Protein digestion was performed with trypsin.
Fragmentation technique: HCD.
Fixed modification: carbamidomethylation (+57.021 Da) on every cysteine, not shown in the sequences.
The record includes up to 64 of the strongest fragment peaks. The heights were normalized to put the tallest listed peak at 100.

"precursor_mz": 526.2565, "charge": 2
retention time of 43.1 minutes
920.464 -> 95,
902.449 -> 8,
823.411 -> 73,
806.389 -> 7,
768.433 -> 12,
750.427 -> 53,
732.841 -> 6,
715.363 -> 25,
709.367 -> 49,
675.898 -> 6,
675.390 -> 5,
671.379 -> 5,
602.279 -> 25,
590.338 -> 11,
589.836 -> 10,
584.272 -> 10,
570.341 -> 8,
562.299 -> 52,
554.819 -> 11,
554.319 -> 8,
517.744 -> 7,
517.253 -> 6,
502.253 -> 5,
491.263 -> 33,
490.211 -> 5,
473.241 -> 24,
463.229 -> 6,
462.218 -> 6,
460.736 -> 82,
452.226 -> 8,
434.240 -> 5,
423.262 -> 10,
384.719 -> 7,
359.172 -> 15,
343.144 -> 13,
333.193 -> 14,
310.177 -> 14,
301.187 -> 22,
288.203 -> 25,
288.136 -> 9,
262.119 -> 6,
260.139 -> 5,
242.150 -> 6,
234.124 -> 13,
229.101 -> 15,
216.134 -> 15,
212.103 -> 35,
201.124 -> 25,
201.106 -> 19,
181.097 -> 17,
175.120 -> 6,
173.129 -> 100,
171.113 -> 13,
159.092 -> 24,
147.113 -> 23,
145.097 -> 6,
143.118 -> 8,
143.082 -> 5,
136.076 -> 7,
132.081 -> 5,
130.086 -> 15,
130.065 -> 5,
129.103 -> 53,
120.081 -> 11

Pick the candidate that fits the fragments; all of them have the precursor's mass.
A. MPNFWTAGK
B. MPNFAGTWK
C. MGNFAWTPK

Answer: B
Matched b and y fragment ions: 9 for A, 12 for B and 3 for C.

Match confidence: 99%
Peak annotations:
920.464 → y8
460.736 → y8(2+)
823.411 → y7
129.103 → y1-18
562.299 → y5
709.367 → y6
212.103 → internal PN
491.263 → y4
159.092 → imm(W)
147.113 → y1
201.106 → a2
130.086 → y1-17
359.172 → internal PNF
229.101 → b2
333.193 → y2
234.124 → internal NF-28
343.144 → b3
120.081 → imm(F)
288.136 → internal TW
452.226 → y8-17(2+)
902.449 → y8-18
806.389 → y7-17
517.744 → precursor-17(2+)
462.218 → a4
517.253 → precursor-18(2+)
262.119 → internal NF
490.211 → b4
434.240 → y3
260.139 → internal TW-28